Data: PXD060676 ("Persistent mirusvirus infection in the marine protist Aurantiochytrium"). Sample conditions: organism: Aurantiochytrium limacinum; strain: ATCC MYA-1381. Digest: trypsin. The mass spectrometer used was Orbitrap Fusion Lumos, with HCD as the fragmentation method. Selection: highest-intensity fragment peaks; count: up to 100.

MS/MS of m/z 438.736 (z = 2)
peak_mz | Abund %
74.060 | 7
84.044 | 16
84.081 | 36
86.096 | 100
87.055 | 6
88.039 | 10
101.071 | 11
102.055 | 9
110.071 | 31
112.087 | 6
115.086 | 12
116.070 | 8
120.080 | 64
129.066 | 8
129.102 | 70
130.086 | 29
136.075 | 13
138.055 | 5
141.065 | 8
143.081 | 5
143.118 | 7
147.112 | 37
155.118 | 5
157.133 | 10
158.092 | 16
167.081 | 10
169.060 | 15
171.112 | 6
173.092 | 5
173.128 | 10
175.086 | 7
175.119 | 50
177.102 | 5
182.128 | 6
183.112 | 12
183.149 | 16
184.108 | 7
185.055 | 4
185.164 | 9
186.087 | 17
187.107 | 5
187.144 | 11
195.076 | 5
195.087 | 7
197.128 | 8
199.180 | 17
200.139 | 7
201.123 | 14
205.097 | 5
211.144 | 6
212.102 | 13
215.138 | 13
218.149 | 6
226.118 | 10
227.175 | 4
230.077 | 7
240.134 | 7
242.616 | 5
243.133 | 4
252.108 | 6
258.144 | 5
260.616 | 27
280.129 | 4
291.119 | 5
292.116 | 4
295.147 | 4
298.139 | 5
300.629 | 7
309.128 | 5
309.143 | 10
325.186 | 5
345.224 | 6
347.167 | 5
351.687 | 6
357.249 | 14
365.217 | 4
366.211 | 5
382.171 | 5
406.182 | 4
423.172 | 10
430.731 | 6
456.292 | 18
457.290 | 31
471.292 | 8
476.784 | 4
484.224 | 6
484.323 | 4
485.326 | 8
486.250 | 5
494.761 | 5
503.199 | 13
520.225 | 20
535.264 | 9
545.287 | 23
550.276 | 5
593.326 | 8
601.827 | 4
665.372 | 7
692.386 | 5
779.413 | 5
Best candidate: PNGHNPLK (0.99)
Mods: none
Monoisotopic mass: 875.4613 Da
Explained intensity: 39%
Backbone bonds with an ion: 6 of 7
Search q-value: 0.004
Neutral mass: 875.457 Da
Specificity: one end was not made by the enzyme
Order not shown by the fragments: G3-H4
Annotation:
y1: 147.112
y3: 357.249
y4: 471.292
y6: 665.372
y7: 779.413
b2: 212.102
b4: 406.182
b5: 520.225
b5 2+: 260.616
b6 2+: 309.143
y1-H2O: 129.102
y1-NH3: 130.086
b2-NH3: 195.076
b5-NH3: 503.199
b6-NH3 2+: 300.629
a2: 184.108
internal NGH: 309.128
internal NPL: 325.186
internal NGHN: 423.172
immonium K-NH3: 84.081
immonium L/I: 86.096
immonium N: 87.055
immonium H: 110.071